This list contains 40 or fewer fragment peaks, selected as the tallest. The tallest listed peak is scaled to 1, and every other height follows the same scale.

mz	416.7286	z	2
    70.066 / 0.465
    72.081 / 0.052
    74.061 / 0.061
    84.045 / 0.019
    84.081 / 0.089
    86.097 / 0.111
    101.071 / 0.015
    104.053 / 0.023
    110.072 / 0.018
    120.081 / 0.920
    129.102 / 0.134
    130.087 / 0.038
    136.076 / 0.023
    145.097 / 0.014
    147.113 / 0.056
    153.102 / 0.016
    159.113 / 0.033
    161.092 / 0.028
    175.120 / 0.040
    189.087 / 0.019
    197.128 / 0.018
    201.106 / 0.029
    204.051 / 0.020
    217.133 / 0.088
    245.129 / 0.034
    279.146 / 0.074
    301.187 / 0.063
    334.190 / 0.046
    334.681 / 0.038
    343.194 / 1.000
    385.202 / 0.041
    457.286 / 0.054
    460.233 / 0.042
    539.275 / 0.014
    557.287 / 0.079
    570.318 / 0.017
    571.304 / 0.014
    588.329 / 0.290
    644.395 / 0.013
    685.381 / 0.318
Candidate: FPMRPGK (confident)
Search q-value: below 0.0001 | Measured neutral mass: 831.443 Da | Order not shown by the fragments: P5-G6
Peaks accounted for:
y1: 147.113
y3: 301.187
y4: 457.286
y5: 588.329
y6: 685.381
y6++: 343.194
b2: 245.129
y1-H2O: 129.102
y1-NH3: 130.087
y5-NH3: 571.304
y6-NH3++: 334.681
a2: 217.133
int(PMR): 385.202
int(PMRPG): 539.275
immonium P: 70.066
immonium K-NH3: 84.081
immonium M: 104.053
immonium F: 120.081

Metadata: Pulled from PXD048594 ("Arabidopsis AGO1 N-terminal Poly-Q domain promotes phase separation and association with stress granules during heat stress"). organism=Arabidopsis thaliana. Recorded for this sample: material: seedlings, GFP immunoprecipitate. Enzyme: trypsin. Spectra from Q Exactive Plus.